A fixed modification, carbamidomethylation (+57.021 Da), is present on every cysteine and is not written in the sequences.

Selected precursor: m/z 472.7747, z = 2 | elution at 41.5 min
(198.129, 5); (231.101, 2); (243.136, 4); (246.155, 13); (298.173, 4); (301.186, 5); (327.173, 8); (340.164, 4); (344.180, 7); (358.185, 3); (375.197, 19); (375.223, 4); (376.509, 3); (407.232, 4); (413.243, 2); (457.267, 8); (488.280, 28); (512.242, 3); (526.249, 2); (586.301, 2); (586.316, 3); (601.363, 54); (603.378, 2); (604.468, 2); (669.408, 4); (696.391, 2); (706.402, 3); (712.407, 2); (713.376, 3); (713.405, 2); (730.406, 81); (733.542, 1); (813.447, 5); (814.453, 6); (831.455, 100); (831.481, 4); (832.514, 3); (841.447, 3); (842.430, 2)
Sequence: ITELLEAR
Probability correct: 99%
Mods: none | Elemental formula: C41H73N11O14 | Share of listed intensity explained: 78% | Bonds covered: 6 of 7 | Organism: Flavobacterium johnsoniae | Precursor neutral mass: 943.535 Da | Order taken from the database: A7-R8
Ions assigned: y_2 = 246.155, y_5(2+) = 301.186, b_3 = 344.180, y_3 = 375.197, b_4 = 457.267, y_4 = 488.280, y_5 = 601.363, y_6-17 = 713.376, y_6 = 730.406, y_7-18 = 813.447, y_7 = 831.455

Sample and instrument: This sample is of Flavobacterium johnsoniae origin. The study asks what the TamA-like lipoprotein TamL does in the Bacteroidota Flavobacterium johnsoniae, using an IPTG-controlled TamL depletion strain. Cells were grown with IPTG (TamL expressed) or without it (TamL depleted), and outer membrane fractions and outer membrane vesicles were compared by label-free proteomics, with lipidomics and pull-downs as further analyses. Peptides were produced with trypsin as the protease. Mass spectrometer: timsTOF Pro.